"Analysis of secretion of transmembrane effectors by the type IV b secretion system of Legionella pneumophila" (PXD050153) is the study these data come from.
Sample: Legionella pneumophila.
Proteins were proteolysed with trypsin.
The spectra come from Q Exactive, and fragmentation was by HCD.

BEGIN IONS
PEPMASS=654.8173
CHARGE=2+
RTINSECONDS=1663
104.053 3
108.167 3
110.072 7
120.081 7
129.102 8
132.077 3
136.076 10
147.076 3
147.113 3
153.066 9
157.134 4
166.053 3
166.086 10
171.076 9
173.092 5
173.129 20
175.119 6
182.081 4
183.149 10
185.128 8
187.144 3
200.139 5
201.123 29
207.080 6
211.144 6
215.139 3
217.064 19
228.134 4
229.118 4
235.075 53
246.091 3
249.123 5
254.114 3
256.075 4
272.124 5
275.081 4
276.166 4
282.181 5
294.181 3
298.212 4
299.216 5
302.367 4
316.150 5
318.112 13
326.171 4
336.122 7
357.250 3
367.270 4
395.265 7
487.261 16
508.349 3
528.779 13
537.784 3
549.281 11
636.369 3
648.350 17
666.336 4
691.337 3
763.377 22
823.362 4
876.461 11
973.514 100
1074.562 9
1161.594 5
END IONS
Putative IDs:
#1 M(+15.99)STPLDVC(+57.02)LTR | firm
PTMs: oxidation on M1 and carbamidomethylation on C8
Calculated monoisotopic mass: 1307.6214 Da
Bond coverage: 9 of 10
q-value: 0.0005
Fragment matches:
ion	m/z
imm. M	104.053
b2-CH4SO	171.076
y1	175.119
internal PL-CO	183.149
internal LT-CO	187.144
internal LD-CO	201.123
a2	207.080
internal PL	211.144
internal LT	215.139
b2-H2O	217.064
internal LD	229.118
b2	235.075
b3-CH4SO	272.124
y2	276.166
b3-H2O	318.112
internal PLD	326.171
b3	336.122
y8^2	487.261
y9-H2O^2	528.779
y9^2	537.784
y4	549.281
y5	648.350
y6	763.377
y7	876.461
y8	973.514
y9	1074.562
y10	1161.594